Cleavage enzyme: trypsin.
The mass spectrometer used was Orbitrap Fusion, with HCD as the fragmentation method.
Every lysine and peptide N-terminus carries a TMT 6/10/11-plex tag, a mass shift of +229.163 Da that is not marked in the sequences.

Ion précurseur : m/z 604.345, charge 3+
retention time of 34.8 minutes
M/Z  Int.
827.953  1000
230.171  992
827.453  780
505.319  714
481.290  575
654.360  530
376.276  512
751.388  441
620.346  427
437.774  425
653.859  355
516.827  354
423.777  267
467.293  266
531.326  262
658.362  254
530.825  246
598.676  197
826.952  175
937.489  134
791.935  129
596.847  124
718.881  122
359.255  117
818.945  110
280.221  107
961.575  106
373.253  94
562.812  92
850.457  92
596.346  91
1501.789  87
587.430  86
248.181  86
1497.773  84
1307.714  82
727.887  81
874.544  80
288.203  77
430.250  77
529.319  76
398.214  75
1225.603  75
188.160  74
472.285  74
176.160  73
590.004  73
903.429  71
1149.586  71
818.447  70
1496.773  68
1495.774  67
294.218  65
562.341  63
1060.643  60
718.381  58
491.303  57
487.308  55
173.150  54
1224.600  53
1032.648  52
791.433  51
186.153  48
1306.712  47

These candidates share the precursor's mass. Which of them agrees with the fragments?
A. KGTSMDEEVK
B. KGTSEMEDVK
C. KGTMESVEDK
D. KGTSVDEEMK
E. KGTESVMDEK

KGTESVMDEK, listed as E. How many b and y ions match? 6 for A, 9 for B, 9 for C, 6 for D and 20 for E.

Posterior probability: 0.99
What each peak is:
  230.171 cleaved tag
  294.218 b1 2+
  373.253 b3 2+
  376.276 y1
  437.774 b4 2+
  472.285 b5-H2O 2+
  481.290 b5 2+
  487.308 y2-H2O
  505.319 y2
  530.825 b6 2+
  531.326 b6 2+ isotope
  587.430 b1
  596.346 b7 2+
  596.847 b7 2+ isotope
  598.676 precursor-NH3 3+
  620.346 y3
  653.859 b8 2+
  654.360 b8 2+ isotope
  718.381 b9 2+
  751.388 y4
  850.457 y5
  874.544 b4
  937.489 y6
  961.575 b5
  1032.648 a6
  1060.643 b6
  1224.600 y9
  1225.603 y9 isotope
  1306.712 b8